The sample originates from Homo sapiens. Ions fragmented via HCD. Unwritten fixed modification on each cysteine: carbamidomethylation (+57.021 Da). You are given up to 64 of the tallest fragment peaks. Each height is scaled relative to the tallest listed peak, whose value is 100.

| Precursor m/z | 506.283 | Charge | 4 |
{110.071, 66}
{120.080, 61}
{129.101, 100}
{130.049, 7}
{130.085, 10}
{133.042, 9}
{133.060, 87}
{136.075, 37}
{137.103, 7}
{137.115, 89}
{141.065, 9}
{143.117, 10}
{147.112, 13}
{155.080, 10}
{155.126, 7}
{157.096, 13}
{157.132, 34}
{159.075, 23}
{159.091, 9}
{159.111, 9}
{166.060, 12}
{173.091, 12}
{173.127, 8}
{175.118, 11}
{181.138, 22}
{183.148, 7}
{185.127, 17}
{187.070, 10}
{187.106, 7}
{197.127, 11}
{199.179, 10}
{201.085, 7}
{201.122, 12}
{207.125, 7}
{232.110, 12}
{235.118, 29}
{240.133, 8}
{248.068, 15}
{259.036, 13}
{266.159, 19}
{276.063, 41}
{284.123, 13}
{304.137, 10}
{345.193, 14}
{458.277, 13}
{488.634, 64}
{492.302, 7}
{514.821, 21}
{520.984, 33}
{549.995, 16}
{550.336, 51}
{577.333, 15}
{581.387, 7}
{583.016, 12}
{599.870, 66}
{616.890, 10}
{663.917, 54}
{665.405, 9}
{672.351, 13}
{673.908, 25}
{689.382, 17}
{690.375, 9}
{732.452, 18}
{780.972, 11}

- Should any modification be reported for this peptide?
  The answer is no.

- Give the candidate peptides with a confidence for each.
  {"DCVSPHKVAIIIPFRNR": "secure"}

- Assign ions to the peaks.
  - y1 +R, 175.118
- y5, 689.382
- y5(2+), 345.193
- y7(2+) +II, 458.277
- y8(2+) +I, 514.821
- y9(2+) +A, 550.336
- y10(2+) +V, 599.870
- y11(2+) +K, 663.917
- y12(2+) +H, 732.452
- y12(3+), 488.634
- y13(2+) +P, 780.972
- y13(3+), 520.984
- y14(3+) +S, 549.995
- y15(3+) +V, 583.016
- b2 +DC, 276.063
- y5-NH3, 672.351
- a2, 248.068
- internal AI-CO, 157.132
- internal VS-CO, 159.111
- internal AI, 185.127
- internal VS, 187.106
- internal PH, 235.118
- internal HK, 266.159
- imm. H, 110.071
- imm. F, 120.080
- imm. C(cam), 133.042

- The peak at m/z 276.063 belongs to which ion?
  That peak, m/z 276.063, is b2: the first 2 residues (DC), charge 1+.